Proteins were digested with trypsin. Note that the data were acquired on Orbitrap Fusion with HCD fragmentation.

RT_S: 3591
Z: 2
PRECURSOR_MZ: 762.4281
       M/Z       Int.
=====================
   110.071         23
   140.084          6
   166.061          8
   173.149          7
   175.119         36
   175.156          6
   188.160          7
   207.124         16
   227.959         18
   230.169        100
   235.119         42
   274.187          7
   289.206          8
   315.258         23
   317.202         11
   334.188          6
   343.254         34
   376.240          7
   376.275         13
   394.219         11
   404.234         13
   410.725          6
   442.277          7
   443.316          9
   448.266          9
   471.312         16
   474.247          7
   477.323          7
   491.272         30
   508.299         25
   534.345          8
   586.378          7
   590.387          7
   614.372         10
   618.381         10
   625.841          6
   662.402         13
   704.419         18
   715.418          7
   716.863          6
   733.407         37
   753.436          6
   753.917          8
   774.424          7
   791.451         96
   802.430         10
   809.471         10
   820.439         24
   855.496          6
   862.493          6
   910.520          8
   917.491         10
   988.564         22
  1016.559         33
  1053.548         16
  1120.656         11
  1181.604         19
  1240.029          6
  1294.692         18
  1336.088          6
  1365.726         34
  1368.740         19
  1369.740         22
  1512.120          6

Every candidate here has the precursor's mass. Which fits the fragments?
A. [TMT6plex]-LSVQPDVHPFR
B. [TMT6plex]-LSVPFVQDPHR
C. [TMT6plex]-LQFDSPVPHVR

C, which is [TMT6plex]-LQFDSPVPHVR.

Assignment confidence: 99%
Assignments: 110.071 immonium H | 175.119 y(1) | 207.124 internal PH-CO | 230.169 whole tag | 235.119 internal PH | 274.187 y(2) | 315.258 a(1) | 334.188 internal VPH | 343.254 b(1) | 394.219 y(3)-NH3 | 443.316 a(2) | 471.312 b(2) | 491.272 y(4)-NH3 | 508.299 y(4) | 590.387 a(3) | 618.381 b(3) | 625.841 b(9)²⁺ | 704.419 y(6) | 733.407 b(4) | 753.917 parent-NH3²⁺ | 774.424 y(7)-NH3 | 791.451 y(7) | 802.430 b(5)-H2O | 820.439 b(5) | 917.491 b(6) | 988.564 a(7) | 1016.559 b(7) | 1053.548 y(9) | 1181.604 y(10)